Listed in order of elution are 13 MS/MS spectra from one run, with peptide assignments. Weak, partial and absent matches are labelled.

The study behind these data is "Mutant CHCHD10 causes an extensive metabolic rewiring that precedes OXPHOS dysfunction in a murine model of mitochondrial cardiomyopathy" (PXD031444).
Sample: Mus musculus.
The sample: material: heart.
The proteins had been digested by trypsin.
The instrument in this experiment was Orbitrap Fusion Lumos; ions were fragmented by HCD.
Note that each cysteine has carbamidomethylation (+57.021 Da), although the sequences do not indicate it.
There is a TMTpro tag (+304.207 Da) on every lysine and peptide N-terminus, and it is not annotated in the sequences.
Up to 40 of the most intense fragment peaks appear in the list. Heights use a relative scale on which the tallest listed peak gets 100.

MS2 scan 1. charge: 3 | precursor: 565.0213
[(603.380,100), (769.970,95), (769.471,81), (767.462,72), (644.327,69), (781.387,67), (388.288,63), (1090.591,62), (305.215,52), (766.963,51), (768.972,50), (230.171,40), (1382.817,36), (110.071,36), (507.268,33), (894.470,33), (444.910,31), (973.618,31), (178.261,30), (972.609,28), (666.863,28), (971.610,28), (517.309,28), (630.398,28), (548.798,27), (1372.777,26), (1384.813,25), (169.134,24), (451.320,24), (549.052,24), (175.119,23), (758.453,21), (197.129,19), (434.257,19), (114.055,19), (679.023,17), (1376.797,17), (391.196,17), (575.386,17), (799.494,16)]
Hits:
1. EAAYAKK [85%]
2. other [15%]
Modified residues: only the fixed ones
Cleavages seen: 2 of 6
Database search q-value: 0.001
Protein's organism: Mus musculus
Peak labels: 451.32 = y_1, 630.40 = y_6(2+), 434.26 = b_1, 305.22 = whole tag

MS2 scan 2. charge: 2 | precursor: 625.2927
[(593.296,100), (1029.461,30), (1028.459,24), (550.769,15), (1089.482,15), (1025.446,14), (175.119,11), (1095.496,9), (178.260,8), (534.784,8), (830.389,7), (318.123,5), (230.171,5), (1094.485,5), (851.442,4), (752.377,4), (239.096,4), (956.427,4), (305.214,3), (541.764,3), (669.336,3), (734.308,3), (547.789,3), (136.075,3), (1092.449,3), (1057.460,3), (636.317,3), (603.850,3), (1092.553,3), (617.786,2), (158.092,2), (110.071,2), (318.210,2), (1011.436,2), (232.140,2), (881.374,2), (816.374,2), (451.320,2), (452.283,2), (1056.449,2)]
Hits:
1. FGCM(+15.99)VCR [90%]
Modified residues: oxidation on M4
Cleavages seen: 4 of 6
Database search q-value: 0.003
Protein's organism: Mus musculus
Peak labels: 175.12 = y_1, 452.28 = b_1, 669.34 = b_3, 816.37 = b_4, 158.09 = y_1-NH3, 318.12 = y_2-NH3, 734.31 = y_6-CH4SO, 752.38 = b_4-CH4SO, 851.44 = b_5-CH4SO, 1057.46 = b_6-H2O, 593.30 = precursor-CH4SO(2+), 305.21 = whole tag

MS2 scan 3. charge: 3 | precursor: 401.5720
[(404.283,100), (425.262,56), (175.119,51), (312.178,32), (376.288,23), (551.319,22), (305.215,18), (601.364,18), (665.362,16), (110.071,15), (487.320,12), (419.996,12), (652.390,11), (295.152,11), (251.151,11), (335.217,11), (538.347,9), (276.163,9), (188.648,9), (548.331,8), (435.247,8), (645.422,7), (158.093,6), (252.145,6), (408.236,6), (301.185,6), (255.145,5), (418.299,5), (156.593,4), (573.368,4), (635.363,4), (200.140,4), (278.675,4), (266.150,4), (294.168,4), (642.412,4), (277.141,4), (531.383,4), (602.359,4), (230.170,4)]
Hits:
1. VM(+15.99)NILHR [99%]
Modified residues: oxidation on M2
Cleavages seen: 6 of 6
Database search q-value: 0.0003
Protein's organism: Mus musculus
Peak labels: 175.12 = y_1, 312.18 = y_2, 156.59 = y_2(2+), 425.26 = y_3, 538.35 = y_4, 652.39 = y_5, 404.28 = b_1, 551.32 = b_2, 665.36 = b_3, 158.09 = y_1-NH3, 294.17 = y_2-H2O, 295.15 = y_2-NH3, 408.24 = y_3-NH3, 635.36 = y_5-NH3, 487.32 = b_2-CH4SO, 601.36 = b_3-CH4SO, 376.29 = a_1, 251.15 = internal LH, 110.07 = imm H, 305.22 = whole tag

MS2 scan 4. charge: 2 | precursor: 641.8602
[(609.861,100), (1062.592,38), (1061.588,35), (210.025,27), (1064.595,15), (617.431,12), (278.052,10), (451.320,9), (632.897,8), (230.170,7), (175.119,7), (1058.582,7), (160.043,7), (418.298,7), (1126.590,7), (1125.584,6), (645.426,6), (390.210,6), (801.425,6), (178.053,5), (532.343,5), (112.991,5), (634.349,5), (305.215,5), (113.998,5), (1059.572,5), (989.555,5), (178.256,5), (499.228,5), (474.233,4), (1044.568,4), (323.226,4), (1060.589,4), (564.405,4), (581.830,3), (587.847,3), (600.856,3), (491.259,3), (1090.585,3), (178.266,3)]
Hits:
1. LNIM(+15.99)TAGSR [90%]
Modified residues: oxidation on M4
Cleavages seen: 6 of 8
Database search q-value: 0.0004
Protein's organism: Mus musculus
Peak labels: 175.12 = y_1, 390.21 = y_4, 491.26 = y_5, 418.30 = b_1, 532.34 = b_2, 645.43 = b_3, 474.23 = y_5-NH3, 801.43 = y_8-CH4SO, 1090.59 = b_8-H2O, 617.43 = a_3, 609.86 = precursor-CH4SO(2+), 305.22 = whole tag

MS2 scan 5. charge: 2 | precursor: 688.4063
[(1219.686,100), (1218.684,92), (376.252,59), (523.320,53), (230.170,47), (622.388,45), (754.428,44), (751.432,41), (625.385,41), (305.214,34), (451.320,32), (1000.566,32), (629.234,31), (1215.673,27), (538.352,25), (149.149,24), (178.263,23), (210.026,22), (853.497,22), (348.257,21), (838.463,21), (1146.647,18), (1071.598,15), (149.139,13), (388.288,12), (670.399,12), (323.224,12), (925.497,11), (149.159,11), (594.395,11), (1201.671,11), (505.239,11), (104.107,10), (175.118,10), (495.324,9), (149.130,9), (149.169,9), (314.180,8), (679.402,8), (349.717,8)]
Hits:
1. AFVESSK [99%]
Modified residues: only the fixed ones
Cleavages seen: 6 of 6
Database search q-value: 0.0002
Peak labels: 451.32 = y_1, 538.35 = y_2, 625.39 = y_3, 754.43 = y_4, 853.50 = y_5, 1000.57 = y_6, 376.25 = b_1, 523.32 = b_2, 622.39 = b_3, 751.43 = b_4, 838.46 = b_5, 925.50 = b_6, 348.26 = a_1, 495.32 = a_2, 594.40 = a_3, 679.40 = precursor-H2O(2+), 305.21 = whole tag

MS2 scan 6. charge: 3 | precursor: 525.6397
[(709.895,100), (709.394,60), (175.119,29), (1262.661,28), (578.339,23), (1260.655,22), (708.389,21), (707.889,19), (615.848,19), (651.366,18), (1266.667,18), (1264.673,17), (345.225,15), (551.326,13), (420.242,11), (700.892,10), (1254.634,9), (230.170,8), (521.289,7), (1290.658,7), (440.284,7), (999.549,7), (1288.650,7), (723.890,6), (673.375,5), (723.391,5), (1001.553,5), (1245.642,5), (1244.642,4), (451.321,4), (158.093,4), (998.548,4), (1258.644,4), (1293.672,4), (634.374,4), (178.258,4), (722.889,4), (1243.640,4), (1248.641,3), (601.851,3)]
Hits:
1. DLTPALVSAEVR [85%]
2. other [15%]
Modified residues: only the fixed ones
Cleavages seen: 3 of 11
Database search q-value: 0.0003
Protein's organism: Mus musculus
Peak labels: 175.12 = y_1, 578.34 = y_11(2+), 420.24 = b_1, 634.37 = b_3, 158.09 = y_1-NH3

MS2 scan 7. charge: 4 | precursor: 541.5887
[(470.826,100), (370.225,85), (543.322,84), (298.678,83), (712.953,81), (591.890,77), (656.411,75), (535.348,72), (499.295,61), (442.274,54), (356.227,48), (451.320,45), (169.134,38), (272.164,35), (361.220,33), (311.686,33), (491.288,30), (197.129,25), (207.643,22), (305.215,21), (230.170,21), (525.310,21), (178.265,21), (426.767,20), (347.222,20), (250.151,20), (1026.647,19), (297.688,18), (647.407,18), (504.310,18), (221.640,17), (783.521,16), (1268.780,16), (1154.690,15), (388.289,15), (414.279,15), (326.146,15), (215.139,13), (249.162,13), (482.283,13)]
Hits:
1. HTPVLELEGKK [99%]
Modified residues: only the fixed ones
Cleavages seen: 8 of 10
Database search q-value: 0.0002
Protein's organism: Mus musculus
Peak labels: 451.32 = y_1, 470.83 = y_3(2+), 535.35 = y_4(2+), 591.89 = y_5(2+), 656.41 = y_6(2+), 712.95 = y_7(2+), 442.27 = b_1, 221.64 = b_1(2+), 543.32 = b_2, 272.16 = b_2(2+), 370.23 = b_4(2+), 426.77 = b_5(2+), 491.29 = b_6(2+), 647.41 = y_6-H2O(2+), 525.31 = b_2-H2O, 311.69 = b_3-H2O(2+), 361.22 = b_4-H2O(2+), 482.28 = b_6-H2O(2+), 414.28 = a_1, 169.13 = internal PV-CO, 197.13 = internal PV, 305.22 = whole tag

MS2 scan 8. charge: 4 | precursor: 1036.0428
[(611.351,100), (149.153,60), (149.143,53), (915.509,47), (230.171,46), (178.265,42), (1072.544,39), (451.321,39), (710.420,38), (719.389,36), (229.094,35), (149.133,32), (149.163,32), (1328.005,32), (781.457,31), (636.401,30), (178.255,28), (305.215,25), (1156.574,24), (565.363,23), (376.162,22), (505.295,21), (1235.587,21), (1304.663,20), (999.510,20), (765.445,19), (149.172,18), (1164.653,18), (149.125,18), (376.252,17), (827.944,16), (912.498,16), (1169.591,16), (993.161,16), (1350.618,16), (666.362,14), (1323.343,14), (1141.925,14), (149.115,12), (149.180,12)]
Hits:
1. AEVDTESGEKVEDQGEPRPSLDAGSAIEANK [90%]
Modified residues: only the fixed ones
Cleavages seen: 11 of 30
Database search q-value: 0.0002
Protein's organism: Mus musculus
Peak labels: 451.32 = y_1, 565.36 = y_2, 636.40 = y_3, 765.45 = y_4, 1164.65 = y_9, 915.51 = y_15(2+), 376.25 = b_1, 505.30 = b_2, 719.39 = b_4, 827.94 = b_10(2+), 999.51 = b_13(2+), 1156.57 = b_16(2+), 993.16 = b_22(3+), 666.36 = internal PRPSLD, 305.22 = whole tag

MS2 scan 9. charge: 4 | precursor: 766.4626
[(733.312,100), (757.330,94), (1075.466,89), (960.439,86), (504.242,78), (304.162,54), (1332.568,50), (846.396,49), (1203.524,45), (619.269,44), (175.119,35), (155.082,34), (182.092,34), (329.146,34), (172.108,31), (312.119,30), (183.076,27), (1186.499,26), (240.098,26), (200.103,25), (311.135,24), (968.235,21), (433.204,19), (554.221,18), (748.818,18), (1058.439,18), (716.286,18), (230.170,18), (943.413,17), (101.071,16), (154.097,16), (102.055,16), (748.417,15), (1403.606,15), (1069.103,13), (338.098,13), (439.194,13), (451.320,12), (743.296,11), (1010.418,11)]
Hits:
1. SLQDQGSKAEDSVLLKK [60%]
2. other [40%]
Peak labels: 451.32 = y_1, 748.42 = b_4, 101.07 = imm Q, 102.06 = imm E

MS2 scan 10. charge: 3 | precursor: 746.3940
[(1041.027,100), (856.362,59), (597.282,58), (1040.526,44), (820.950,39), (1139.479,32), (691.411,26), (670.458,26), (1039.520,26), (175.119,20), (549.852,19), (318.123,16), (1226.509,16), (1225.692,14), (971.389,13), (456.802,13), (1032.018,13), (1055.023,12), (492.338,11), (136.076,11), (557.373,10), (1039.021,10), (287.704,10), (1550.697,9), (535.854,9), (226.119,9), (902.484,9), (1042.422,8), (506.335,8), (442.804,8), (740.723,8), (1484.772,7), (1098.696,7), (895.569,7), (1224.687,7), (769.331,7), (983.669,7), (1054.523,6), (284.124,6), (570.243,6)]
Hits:
1. LRLPQVSPADSGDYVCR [99%]
Modified residues: only the fixed ones
Cleavages seen: 12 of 16
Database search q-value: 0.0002
Protein's organism: Mus musculus
Peak labels: 175.12 = y_1, 597.28 = y_4, 769.33 = y_6, 856.36 = y_7, 971.39 = y_8, 1042.42 = y_9, 1139.48 = y_10, 570.24 = y_10(2+), 1226.51 = y_11, 1550.70 = y_14, 287.70 = b_2(2+), 456.80 = b_5(2+), 506.34 = b_6(2+), 1098.70 = b_7, 549.85 = b_7(2+), 691.41 = b_10(2+), 820.95 = b_13(2+), 902.48 = b_14(2+), 318.12 = y_2-NH3, 557.37 = b_2-NH3, 670.46 = b_3-NH3, 895.57 = b_5-NH3, 740.72 = precursor-NH3(3+), 226.12 = internal PQ, 284.12 = internal PAD, 136.08 = imm Y

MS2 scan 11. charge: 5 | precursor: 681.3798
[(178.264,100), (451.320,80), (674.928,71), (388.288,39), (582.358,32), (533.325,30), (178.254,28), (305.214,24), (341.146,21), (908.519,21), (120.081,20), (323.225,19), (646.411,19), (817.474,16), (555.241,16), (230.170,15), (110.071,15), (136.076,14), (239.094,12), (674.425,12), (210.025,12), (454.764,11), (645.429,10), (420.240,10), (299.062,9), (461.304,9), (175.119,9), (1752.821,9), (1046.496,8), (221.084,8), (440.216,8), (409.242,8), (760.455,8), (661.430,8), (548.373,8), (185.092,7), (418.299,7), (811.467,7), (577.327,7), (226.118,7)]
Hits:
1. DLLNGVKPQDVDFATTATPTQMK [90%]
Modified residues: only the fixed ones
Cleavages seen: 10 of 22
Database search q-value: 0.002
Protein's organism: Mus musculus
Peak labels: 451.32 = y_1, 582.36 = y_2, 811.47 = y_4, 908.52 = y_5, 454.76 = y_5(2+), 420.24 = b_1, 533.33 = b_2, 646.41 = b_3, 760.46 = b_4, 817.47 = b_5, 674.93 = b_7(2+), 226.12 = internal PQ, 341.15 = internal PQD, 440.22 = internal PQDV, 555.24 = internal PQDVD, 120.08 = imm F, 305.21 = whole tag

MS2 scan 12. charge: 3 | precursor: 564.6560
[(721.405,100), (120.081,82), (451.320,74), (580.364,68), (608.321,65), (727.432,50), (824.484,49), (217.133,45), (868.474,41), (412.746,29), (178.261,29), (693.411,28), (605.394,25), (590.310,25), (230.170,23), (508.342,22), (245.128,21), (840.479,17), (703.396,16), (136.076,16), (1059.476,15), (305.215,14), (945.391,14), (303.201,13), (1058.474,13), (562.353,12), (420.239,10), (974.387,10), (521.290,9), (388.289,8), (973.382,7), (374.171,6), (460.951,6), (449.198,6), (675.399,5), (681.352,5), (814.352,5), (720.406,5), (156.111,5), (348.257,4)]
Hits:
1. DTSLFPFEK [99%]
Modified residues: only the fixed ones
Cleavages seen: 8 of 8
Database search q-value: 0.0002
Protein's organism: Mus musculus
Peak labels: 451.32 = y_1, 580.36 = y_2, 727.43 = y_3, 824.48 = y_4, 412.75 = y_4(2+), 420.24 = b_1, 521.29 = b_2, 608.32 = b_3, 721.41 = b_4, 868.47 = b_5, 562.35 = y_2-H2O, 590.31 = b_3-H2O, 703.40 = b_4-H2O, 693.41 = a_4, 840.48 = a_5, 217.13 = internal FP-CO, 245.13 = internal FP, 374.17 = internal PFE, 120.08 = imm F, 305.22 = whole tag

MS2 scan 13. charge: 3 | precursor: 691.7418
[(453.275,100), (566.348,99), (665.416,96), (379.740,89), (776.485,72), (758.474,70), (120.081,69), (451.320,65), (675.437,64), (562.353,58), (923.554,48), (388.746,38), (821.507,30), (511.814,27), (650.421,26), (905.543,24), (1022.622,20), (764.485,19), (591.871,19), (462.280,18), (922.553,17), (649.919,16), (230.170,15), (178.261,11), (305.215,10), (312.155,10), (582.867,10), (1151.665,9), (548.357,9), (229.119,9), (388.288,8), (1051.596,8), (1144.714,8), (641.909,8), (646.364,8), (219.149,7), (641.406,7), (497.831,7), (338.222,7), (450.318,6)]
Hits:
1. SAVITFVETGVVDK [99%]
Modified residues: only the fixed ones
Cleavages seen: 11 of 13
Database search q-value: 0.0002
Protein's organism: Mus musculus
Peak labels: 451.32 = y_1, 566.35 = y_2, 665.42 = y_3, 764.49 = y_4, 821.51 = y_5, 922.55 = y_6, 1051.60 = y_7, 562.35 = b_3, 675.44 = b_4, 776.49 = b_5, 923.55 = b_6, 1022.62 = b_7, 1151.67 = b_8, 758.47 = b_5-H2O, 905.54 = b_6-H2O, 229.12 = internal VE, 120.08 = imm F, 305.22 = whole tag